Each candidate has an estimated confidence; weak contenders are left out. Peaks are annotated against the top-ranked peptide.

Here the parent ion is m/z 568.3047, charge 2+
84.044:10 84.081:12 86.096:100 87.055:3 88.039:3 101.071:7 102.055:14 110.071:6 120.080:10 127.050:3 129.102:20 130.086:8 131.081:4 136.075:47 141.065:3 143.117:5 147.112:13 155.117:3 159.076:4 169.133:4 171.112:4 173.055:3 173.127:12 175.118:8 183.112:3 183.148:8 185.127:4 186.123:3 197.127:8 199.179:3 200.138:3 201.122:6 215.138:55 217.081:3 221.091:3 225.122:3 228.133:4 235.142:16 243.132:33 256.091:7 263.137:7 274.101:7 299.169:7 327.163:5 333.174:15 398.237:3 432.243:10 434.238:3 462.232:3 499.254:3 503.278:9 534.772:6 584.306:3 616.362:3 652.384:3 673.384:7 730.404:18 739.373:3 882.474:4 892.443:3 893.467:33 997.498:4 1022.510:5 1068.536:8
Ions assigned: y1 (147.11), y3 (333.17), y4 (432.24), y5 (503.28), y6 (616.36), y7 (673.38), y8 (730.40), y9 (893.47), y10 (1022.51), b2 (243.13), y1-H2O (129.10), y1-NH3 (130.09), b2-H2O (225.12), a2 (215.14), int GL-CO (143.12), int GL (171.11), int LA (185.13), int YG (221.09), int GGL (228.13), int GGLA (299.17), imm(E-H2O) (84.04), imm(K-NH3) (84.08), imm(L/I) (86.10), imm(E) (102.06), imm(Y) (136.08)
Putative peptide: LEYGGLAVGEK
ID confidence: firm
Modifications: none; Formula: C51H82N12O17; Precursor mass error: +2.4 ppm; Cleavages seen: 9 of 10; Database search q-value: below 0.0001; Source protein: Aldehyde dehydrogenase 1 family, member A3 (ALDH1A3, A0A671V356); Residues whose order the peaks leave open: G9-E10
Likely interfering peptide: GDTVYVADTENHLIR (3+, m/z 568.28): b2 (173.06), y1 (175.12), b3 (274.10), y5 (652.38), y7 (882.47), y8 (997.50), y9 (1068.54)

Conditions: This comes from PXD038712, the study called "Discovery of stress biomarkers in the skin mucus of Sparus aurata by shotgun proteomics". The sample was taken from Sparus aurata. The sample: material: skin mucus; treatment: hypoxia. Proteolysis: trypsin. Data were collected on Q Exactive.